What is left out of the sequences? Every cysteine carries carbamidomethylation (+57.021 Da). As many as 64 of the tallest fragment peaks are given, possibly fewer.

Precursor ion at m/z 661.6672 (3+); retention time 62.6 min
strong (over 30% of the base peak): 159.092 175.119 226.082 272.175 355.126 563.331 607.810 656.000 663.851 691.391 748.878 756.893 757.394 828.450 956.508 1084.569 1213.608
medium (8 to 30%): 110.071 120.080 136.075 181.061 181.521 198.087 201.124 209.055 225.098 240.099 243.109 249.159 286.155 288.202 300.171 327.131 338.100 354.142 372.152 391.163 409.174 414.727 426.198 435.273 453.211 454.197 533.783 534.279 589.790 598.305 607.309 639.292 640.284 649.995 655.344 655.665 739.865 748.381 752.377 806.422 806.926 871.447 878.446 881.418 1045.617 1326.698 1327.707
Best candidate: QNEVWLEQQHQQFLR
Conf.: confident
Modifications: none; Theoretical neutral mass: 1981.9759 Da; Precursor error: +2.0 ppm; Share of listed intensity explained: 77%; Cleavages seen: 13 of 14; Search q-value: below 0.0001; Organism: Toxoplasma gondii; Stretches of unproven order: Q1-N2
Peak annotations:
ion	m/z
imm. H	110.071
imm. F	120.080
imm. W	159.092
y1	175.119
b2-H2O	225.098
b2-NH3	226.082
b2	243.109
internal-WL-CO	272.175
internal-VW	286.155
y2	288.202
internal-WL	300.171
b3-H2O	354.142
b3-NH3	355.126
b3	372.152
y6++	414.727
y3	435.273
b4-H2O	453.211
b4-NH3	454.197
y8-NH3++	534.279
y4	563.331
y9-H2O++	598.305
y9++	607.309
b5-H2O	639.292
y10-NH3++	655.344
precursor-H2O+++	655.665
precursor-NH3+++	656.000
y10++	663.851
y5	691.391
y11-NH3++	748.381
y11-NH3++ isotope	748.878
b6-H2O	752.377
y11++	756.893
y11++ isotope	757.394
y12++	806.422
y12++ isotope	806.926
y6	828.450
b7-H2O	881.418
y7	956.508
y8	1084.569
y9	1213.608
y10	1326.698
y10 isotope	1327.707

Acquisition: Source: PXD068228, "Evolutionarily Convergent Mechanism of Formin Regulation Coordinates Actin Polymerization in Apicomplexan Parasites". Derived from Toxoplasma gondii ME49. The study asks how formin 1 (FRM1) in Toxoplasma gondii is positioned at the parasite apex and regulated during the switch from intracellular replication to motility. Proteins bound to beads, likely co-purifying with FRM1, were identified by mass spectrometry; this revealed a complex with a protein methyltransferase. Recorded for this sample: strain: ME49; extract: in-gel tryptic digest. Enzyme used for proteolysis: trypsin. Source instrument: Orbitrap Eclipse.